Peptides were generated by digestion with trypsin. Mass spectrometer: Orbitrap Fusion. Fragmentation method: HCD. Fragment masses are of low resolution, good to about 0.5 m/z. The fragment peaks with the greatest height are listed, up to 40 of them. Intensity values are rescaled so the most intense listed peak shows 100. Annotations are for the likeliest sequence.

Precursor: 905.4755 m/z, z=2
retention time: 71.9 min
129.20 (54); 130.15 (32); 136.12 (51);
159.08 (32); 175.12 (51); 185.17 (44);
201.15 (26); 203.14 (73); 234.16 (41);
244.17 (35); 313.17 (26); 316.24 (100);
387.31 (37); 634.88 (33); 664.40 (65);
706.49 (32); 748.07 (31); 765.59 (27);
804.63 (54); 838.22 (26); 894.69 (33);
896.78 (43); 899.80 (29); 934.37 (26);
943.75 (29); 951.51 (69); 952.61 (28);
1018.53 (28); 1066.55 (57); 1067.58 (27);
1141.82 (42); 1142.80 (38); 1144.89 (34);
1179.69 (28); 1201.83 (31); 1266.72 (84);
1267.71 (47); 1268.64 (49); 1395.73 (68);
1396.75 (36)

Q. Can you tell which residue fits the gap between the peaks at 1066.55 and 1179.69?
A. The gap equals 113.14 and corresponds to leucine or isoleucine (L/I), which has a residue mass of 113.08.

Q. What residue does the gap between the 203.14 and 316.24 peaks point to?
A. Taking the difference yields 113.10, in agreement with leucine or isoleucine (L/I), residue mass 113.08.

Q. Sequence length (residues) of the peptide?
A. The peptide has 16 residues.

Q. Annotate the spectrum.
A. 129.20 = y1-H2O | 136.12 = Y immonium | 175.12 = a2 | 185.17 = b2-H2O | 203.14 = b2 | 234.16 = y2 | 316.24 = b3 | 387.31 = a4 | 748.07 = y13^2 | 804.63 = y14^2 | 896.78 = precursor-H2O^2 | 951.51 = y8 | 952.61 = y8+i | 1066.55 = y9 | 1067.58 = y9+i | 1179.69 = y10 | 1266.72 = y11 | 1267.71 = y11+i | 1395.73 = y12 | 1396.75 = y12+i

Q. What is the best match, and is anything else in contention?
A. MALVESLDYLRGEVSK [very strong]

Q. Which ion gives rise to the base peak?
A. The peak at m/z 316.24 is assigned to b3, which represents the first 3 residues (MAL), charge 1+.

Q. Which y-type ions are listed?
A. y2, y8, y9, y10, y11, y12, y13 and y14.

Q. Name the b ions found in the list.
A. b2 and b3.